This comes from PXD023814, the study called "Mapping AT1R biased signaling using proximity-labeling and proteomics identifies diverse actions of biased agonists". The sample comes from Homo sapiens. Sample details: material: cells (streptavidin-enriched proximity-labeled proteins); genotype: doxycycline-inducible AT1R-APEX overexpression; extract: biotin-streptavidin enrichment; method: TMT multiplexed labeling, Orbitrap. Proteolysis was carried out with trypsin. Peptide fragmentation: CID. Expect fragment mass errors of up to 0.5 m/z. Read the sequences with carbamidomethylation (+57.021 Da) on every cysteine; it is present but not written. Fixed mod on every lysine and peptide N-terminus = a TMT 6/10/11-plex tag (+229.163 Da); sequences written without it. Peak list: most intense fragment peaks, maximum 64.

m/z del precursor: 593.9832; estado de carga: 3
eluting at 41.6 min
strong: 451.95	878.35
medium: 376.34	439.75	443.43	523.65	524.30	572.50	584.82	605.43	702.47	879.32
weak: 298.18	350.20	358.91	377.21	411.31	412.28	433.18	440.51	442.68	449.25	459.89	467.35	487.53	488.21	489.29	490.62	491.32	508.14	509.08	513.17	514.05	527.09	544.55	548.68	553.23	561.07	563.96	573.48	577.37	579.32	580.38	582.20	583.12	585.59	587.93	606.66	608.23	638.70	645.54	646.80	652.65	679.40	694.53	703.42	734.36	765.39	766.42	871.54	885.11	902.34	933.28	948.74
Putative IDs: {"CVFELPAENDK": "confident"}
Monoisotopic mass: 1778.9279 Da; Bond coverage: 8 of 10; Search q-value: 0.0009; Protein's organism: Homo sapiens; Observed mass: 1778.928 Da
Annotation: 376.34 -> y1, 377.21 -> y1 13C, 439.75 -> b5++, 451.95 -> y6++, 488.21 -> b6++, 491.32 -> y2, 508.14 -> y7++, 523.65 -> b7++, 572.50 -> y8++, 605.43 -> y3, 734.36 -> y4, 765.39 -> b4, 766.42 -> b4 13C, 878.35 -> b5, 879.32 -> b5 13C, 902.34 -> y6